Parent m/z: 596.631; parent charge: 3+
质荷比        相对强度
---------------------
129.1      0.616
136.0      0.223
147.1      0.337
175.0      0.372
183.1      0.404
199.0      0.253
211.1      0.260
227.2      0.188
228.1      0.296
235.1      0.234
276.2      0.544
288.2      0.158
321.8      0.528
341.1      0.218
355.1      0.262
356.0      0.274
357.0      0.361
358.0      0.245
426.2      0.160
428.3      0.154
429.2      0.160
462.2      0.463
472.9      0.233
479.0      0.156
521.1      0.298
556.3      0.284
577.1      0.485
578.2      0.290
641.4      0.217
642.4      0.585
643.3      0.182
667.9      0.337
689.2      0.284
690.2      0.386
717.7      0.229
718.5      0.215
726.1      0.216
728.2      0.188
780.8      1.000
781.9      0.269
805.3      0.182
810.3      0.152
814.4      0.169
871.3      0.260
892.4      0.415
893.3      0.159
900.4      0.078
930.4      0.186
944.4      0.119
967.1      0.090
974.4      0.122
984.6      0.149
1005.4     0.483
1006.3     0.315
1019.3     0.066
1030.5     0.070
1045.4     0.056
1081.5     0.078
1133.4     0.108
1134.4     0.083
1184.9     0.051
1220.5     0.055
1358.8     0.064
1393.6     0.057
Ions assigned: y14^2 780.8, y2 276.2, y5 577.1, y9 1005.4, y4 462.2, y8 892.4, y6 690.2, y1 175.0, y12^2 667.9, y9 isotope 1006.3, y14^3 521.1, b2 228.1, b2-NH3 211.1, y7 805.3, a4 426.2, y8 isotope 893.3, y10 1133.4, y10 isotope 1134.4, b10-NH3 1081.5, y11 1220.5
Proposed peptide: INPENSKLSDLDGETR
Chance of being right: 0.99
Mods: none | Formula: C73H122N22O30 | Calculated monoisotopic mass: 1786.8697 Da | Backbone bonds with an ion: 12 of 15 | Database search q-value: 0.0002

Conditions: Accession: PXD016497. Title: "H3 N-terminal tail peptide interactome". Taxon: Xenopus laevis. The sample: material: egg extract; extract: biotinylated H3.3 N-terminal tail peptide pull-down, streptavidin beads. Digestion enzyme: trypsin. Note that the data were acquired on Orbitrap Fusion with HCD fragmentation. Fragment m/z values are accurate only to about 0.5.